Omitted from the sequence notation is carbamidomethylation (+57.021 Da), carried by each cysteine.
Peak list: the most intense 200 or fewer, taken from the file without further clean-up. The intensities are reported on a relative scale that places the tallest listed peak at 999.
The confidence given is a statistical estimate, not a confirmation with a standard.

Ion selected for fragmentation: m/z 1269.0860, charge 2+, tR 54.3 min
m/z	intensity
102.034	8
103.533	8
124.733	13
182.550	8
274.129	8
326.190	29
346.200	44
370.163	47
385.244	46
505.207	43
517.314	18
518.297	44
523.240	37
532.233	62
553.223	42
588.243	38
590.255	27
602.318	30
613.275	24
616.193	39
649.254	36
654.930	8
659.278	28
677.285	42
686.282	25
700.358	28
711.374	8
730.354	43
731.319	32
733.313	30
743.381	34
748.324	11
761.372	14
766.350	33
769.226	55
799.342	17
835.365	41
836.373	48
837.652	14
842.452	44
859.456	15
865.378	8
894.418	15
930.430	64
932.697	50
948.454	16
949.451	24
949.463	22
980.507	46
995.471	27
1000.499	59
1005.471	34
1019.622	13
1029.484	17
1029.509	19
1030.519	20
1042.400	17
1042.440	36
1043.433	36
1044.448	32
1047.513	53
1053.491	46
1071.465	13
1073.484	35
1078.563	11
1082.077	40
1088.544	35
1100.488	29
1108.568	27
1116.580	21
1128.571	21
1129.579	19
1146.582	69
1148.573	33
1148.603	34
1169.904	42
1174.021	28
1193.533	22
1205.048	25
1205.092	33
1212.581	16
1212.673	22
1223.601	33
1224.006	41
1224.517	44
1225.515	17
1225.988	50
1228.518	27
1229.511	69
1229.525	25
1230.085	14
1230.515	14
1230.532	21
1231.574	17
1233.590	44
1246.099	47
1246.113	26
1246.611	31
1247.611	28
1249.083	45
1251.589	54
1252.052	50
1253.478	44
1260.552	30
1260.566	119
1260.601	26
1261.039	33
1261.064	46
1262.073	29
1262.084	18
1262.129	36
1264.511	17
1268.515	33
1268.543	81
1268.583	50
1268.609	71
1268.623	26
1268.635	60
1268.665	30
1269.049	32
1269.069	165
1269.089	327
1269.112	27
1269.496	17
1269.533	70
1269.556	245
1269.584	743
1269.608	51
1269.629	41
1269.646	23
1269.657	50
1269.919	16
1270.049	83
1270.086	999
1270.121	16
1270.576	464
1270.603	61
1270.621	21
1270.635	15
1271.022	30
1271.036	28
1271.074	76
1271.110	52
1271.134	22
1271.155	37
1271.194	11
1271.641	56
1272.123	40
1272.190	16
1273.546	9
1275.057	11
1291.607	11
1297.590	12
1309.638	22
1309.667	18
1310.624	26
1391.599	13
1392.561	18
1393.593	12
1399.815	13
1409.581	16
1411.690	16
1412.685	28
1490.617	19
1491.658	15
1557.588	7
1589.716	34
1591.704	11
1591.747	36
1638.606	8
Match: GMGTASTAASIVVYWNYQNSTCR, probability 0.80
Measured neutral mass: 2536.157 Da
Peak annotations:
| m/z | ion |
|---|---|
| 505.207 | b(6)+ |
| 523.240 | y(4)+ |
| 588.243 | b(7)-H2O+ |
| 659.278 | b(8)-H2O+ |
| 677.285 | b(8)+ |
| 748.324 | b(9)+ |
| 835.365 | b(10)+ |
| 930.430 | b(11)-H2O+ |
| 948.454 | b(11)+ |
| 1029.509 | b(12)-H2O+ |
| 1030.519 | b(12)-H2O+ isotope |
| 1042.440 | y(8)+ |
| 1047.513 | b(12)+ |
| 1128.571 | b(13)-H2O+ |
| 1129.579 | b(13)-H2O+ isotope |
| 1146.582 | b(13)+ |
| 1228.518 | y(9)+ |
| 1229.525 | y(9)+ isotope |
| 1230.532 | y(9)+ 2nd isotope |
| 1231.574 | y(22)-H2O++ |
| 1260.566 | precursor-NH3++ |
| 1261.064 | precursor-NH3++ isotope |
| 1269.089 | precursor++ |
| 1309.638 | b(14)+ |
| 1391.599 | y(10)+ |
| 1589.716 | y(12)+ |
| 1591.747 | b(16)-H2O+ |

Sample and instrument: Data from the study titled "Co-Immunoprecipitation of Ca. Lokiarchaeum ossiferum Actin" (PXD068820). Species: Candidatus Lokiarchaeum ossiferum. The sample: material: formaldehyde-crosslinked cell lysate; treatment: IgG beads (control); extract: immunoprecipitation, on-bead digest. The sample was digested using trypsin. Data were collected on timsTOF HT.